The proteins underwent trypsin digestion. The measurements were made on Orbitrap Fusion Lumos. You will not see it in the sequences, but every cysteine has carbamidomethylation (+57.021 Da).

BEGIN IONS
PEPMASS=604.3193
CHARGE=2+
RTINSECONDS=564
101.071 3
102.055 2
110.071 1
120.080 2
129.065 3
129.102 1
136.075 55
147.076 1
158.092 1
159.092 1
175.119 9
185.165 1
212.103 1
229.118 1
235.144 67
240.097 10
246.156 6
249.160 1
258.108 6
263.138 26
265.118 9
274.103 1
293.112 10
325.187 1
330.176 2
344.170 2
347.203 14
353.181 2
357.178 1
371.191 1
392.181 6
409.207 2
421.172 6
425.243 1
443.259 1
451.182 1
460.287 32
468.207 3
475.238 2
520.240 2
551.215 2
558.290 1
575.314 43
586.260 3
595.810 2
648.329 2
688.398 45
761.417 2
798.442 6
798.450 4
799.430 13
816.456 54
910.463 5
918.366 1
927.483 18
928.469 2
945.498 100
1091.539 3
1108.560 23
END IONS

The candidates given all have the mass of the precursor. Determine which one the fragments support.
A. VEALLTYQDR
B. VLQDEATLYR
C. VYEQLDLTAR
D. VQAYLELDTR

VYEQLDLTAR, listed as C.

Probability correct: 99%
Peak labels: 175.12 y1 +R, 246.16 y2 +A, 347.20 y3 +T, 460.29 y4 +L, 575.31 y5 +D, 688.40 y6 +L, 816.46 y7 +Q, 945.50 y8 +E, 1108.56 y9 +Y, 263.14 b2 +VY, 392.18 b3 +E, 520.24 b4 +Q, 158.09 y1-NH3, 330.18 y3-NH3, 443.26 y4-NH3, 558.29 y5-NH3, 798.45 y7-H2O, 799.43 y7-NH3, 927.48 y8-H2O, 928.47 y8-NH3, 1091.54 y9-NH3, 235.14 a2, 595.81 prec-NH3^2, 229.12 internal LD, 240.10 internal EQ-H2O, 258.11 internal EQ, 265.12 internal YE-CO, 293.11 internal YE, 353.18 internal EQL-H2O, 357.18 internal QLD, 371.19 internal EQL, 421.17 internal YEQ, 101.07 immonium Q, 102.06 immonium E, 136.08 immonium Y